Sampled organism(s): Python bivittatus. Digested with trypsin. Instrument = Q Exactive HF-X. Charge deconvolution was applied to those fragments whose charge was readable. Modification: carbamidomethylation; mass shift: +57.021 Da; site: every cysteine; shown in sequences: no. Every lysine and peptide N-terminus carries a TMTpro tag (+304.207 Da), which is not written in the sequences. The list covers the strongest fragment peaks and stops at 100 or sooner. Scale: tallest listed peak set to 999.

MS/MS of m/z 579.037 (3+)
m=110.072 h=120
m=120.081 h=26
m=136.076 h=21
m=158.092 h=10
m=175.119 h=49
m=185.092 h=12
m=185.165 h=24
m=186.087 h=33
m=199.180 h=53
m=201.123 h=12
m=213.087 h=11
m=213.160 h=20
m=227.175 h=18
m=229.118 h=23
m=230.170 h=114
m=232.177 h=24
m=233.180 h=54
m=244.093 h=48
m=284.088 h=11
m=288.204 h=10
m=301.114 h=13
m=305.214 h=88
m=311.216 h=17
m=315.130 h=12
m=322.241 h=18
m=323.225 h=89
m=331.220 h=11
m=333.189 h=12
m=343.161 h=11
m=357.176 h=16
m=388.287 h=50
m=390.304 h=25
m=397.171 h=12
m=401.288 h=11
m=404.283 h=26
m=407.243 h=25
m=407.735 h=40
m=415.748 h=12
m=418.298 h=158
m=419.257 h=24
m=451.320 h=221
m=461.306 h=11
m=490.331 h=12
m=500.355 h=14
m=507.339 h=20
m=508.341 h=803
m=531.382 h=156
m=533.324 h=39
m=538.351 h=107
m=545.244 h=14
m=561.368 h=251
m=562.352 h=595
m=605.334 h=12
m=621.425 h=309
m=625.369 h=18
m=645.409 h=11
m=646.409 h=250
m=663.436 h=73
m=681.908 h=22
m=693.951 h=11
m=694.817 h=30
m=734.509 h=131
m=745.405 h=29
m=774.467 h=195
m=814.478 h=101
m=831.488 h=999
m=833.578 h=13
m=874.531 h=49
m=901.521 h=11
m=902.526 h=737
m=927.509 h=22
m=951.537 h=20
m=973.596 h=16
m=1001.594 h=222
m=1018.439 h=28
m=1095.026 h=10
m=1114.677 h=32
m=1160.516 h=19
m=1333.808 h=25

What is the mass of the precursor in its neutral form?
Result 1734.089 Da; calc: (m/z − 1.00728) × 3.

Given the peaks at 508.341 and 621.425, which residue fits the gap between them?
The residue mass of leucine or isoleucine (L/I) is 113.084, which matches the gap of 113.084.

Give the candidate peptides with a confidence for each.
  LLDQGAVLLGK [high, 99%]

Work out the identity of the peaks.
ion	m/z
int(QG-CO)	158.092
int(VL-CO)	185.165
int(QG)	186.087
int(LL-CO)	199.180
int(LD-CO)	201.123
int(VL)	213.160
int(LL)	227.175
int(LD)	229.118
int(DQ)	244.093
int(DQG)	301.114
intact tag	305.214
y3^2	311.216
int(LDQ)	357.176
a1	390.304
b1	418.298
y1	451.320
y2-H2O	490.331
y2	508.341
b2	531.382
y3	621.425
b3	646.409
y4	734.509
b4	774.467
b5	831.488
y5	833.578
a6	874.531
b6	902.526
a7	973.596
b7	1001.594
b8	1114.677

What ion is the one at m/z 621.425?
Peak at m/z 621.425, assigned y3: the last 3 residues (LGK), charge 1+.

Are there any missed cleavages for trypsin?
None.

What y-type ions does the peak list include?
y1, y2, y3, y4 and y5.